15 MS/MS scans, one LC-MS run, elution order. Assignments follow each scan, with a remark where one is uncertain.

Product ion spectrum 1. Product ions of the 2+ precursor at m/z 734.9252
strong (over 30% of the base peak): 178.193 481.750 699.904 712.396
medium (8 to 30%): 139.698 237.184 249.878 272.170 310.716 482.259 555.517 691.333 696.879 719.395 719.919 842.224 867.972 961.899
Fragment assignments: none
Top hit: unassigned
Observed mass: 1467.836 Da

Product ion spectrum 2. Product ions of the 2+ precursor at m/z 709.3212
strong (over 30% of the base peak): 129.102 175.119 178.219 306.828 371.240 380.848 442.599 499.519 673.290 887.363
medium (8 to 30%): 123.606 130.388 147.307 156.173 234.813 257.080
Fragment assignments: none
Top hit: not identified
Observed mass: 1416.628 Da

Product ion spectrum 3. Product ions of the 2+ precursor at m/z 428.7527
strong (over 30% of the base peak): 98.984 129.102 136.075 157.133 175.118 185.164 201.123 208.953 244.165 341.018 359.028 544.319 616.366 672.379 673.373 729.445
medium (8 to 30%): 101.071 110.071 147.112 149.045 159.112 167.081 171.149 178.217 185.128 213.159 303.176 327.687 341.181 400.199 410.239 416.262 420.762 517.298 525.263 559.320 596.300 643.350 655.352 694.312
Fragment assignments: 175.12 y_1 +R, 303.18 y_2 +Q, 416.26 y_3 +L, 544.32 y_4 +Q, 672.38 y_5 +Q, 185.13 b_2 +AL, 655.35 y_5-NH3, 157.13 a_2, 101.07 immonium Q
Top hit: ALQQLQR
ID confidence: good
Lower-ranked matches: none close
Modified residues: none
Molecular formula: C36H65N13O11
Matched intensity: 23%
From protein: Glutathione peroxidase 7 (GPX7, Q96SL4)
Observed mass: 855.491 Da

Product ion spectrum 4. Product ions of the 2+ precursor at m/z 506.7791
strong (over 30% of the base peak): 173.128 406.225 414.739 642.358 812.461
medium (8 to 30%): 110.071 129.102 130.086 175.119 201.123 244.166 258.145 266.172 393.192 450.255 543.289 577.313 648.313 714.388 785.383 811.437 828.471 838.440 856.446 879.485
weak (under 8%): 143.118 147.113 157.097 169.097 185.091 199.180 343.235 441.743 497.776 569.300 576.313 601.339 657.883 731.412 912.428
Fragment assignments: none
Top hit: unknown
Observed mass: 1011.544 Da

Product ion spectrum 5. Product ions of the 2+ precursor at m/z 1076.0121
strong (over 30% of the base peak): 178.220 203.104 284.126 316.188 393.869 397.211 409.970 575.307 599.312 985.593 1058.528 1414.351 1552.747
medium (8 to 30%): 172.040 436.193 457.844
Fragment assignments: none
Top hit: unidentified
Observed mass: 2150.010 Da

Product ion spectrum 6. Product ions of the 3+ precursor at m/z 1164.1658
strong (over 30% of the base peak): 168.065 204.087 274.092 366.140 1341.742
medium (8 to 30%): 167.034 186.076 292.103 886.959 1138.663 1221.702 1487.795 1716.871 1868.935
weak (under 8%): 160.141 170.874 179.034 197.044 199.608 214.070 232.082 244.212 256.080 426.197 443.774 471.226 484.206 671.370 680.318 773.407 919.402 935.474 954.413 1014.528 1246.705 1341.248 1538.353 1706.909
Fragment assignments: none
Top hit: no peptide assigned
Observed mass: 3489.476 Da

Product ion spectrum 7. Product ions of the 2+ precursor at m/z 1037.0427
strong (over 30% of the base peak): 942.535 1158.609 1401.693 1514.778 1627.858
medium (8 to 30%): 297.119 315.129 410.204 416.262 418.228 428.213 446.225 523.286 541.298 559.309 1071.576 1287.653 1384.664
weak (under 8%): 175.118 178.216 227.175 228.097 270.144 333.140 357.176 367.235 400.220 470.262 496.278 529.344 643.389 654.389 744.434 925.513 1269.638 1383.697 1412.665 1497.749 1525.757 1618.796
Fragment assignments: 175.12 y_1 +R, 1627.86 y_14-NH3
Top hit: EARALSLTRALEEEQEAR isolated at M+1
ID confidence: speculative
Lower-ranked matches: none close
Observed mass: 2072.071 Da (M+1 peak)

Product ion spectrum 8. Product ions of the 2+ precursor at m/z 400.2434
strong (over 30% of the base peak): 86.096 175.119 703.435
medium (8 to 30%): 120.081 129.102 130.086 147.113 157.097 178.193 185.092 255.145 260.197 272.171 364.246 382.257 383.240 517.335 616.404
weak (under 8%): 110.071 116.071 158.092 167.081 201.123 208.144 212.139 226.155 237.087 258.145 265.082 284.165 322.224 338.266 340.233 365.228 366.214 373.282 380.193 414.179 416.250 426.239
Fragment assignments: none
Top hit: unknown
Observed mass: 798.472 Da

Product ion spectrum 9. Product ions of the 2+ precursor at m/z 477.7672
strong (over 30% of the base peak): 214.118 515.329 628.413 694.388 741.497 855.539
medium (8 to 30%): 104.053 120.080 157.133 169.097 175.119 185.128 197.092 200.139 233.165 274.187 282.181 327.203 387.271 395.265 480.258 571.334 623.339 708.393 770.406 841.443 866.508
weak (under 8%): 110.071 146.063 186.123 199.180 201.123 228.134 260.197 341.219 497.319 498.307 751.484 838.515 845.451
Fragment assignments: 260.20 y_2 +LK, 623.34 y_5 +FSE, 770.41 y_6 +F, 841.44 y_7 +A, 185.13 b_2 +IA, 157.13 a_2, 120.08 immonium F
Top hit: IAFFSELK
ID confidence: fair
Lower-ranked matches: none close
Observed mass: 953.520 Da
Likely also present: VNLLQIVR/2 at m/z 477.81, with 175.12 y_1, 214.12 b_2, 274.19 y_2, 327.20 b_3, 387.27 y_3, 515.33 y_4, 628.41 y_5, 741.50 y_6, 855.54 y_7

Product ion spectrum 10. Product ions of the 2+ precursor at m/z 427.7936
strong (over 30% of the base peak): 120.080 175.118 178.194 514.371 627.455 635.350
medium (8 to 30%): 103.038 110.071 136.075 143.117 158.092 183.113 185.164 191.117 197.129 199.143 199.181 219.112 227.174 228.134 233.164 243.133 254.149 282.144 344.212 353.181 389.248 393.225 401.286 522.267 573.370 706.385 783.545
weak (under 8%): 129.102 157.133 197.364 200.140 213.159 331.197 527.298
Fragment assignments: 175.12 y_1 +R, 401.29 y_3 +LL, 514.37 y_4 +L, 627.46 y_5 +L, 783.55 y_7 +GV, 228.13 b_3 +AGV, 158.09 y_1-NH3, 200.14 a_3
Top hit: AGVLLLLR
ID confidence: tentative
Lower-ranked matches: LNLLLLR - speculative
Different peptides fit this precursor.
Observed mass: 853.573 Da

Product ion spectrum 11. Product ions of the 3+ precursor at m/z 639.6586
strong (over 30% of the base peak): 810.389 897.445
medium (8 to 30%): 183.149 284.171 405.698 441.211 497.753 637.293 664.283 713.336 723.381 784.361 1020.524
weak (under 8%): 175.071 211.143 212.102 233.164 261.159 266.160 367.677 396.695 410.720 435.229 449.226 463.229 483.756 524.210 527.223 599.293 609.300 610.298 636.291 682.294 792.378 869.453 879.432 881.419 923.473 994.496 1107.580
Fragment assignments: none
Top hit: unassigned
Observed mass: 1915.954 Da

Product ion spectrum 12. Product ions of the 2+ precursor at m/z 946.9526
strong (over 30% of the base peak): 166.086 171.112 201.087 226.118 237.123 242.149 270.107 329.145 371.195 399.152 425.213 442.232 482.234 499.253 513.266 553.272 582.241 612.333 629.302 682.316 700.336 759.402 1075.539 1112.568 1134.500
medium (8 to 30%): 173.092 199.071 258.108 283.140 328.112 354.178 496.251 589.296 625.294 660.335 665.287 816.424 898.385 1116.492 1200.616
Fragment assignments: none
Top hit: not identified
Observed mass: 1891.891 Da
A peptide near this m/z would explain some peaks: AVAEQLFGPQAQAENTAF/2 at m/z 946.46, with 166.09 y_1, 171.11 b_2, 237.12 y_2, 242.15 b_3, 371.20 b_4, 499.25 b_5, 612.33 b_6, 759.40 b_7, 816.42 b_8, 1112.57 b_11

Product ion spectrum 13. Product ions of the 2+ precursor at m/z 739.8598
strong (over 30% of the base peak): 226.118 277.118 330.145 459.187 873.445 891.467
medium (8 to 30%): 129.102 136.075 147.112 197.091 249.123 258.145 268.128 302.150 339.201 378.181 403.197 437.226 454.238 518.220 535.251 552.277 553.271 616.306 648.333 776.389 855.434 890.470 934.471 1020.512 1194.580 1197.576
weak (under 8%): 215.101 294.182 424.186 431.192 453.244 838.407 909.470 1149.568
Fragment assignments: none
Top hit: unassigned
Observed mass: 1477.705 Da

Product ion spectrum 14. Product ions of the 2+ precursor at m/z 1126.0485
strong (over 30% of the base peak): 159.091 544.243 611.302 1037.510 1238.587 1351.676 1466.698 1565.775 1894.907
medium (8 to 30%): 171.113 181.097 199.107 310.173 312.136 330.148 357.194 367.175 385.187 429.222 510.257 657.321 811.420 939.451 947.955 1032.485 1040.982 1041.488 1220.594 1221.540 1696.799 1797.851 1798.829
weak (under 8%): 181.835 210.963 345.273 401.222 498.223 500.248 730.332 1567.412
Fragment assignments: none
Top hit: unknown
Observed mass: 2250.082 Da

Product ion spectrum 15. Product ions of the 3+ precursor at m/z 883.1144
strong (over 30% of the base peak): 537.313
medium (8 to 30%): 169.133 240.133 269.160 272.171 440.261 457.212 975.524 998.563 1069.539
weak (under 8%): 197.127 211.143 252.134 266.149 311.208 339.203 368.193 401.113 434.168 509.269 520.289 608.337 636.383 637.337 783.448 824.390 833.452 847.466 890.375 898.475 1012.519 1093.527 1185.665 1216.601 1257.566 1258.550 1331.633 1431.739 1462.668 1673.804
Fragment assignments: none
Top hit: no peptide assigned
Observed mass: 2646.321 Da

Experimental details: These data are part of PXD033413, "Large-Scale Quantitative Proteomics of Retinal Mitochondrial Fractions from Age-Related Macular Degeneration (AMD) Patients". Taxon: Homo sapiens. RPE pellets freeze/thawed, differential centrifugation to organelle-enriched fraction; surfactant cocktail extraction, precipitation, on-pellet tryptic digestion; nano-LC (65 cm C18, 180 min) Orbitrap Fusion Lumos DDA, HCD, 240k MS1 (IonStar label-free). Cleavage enzyme: trypsin. Mass spectrometer: Orbitrap Fusion Lumos.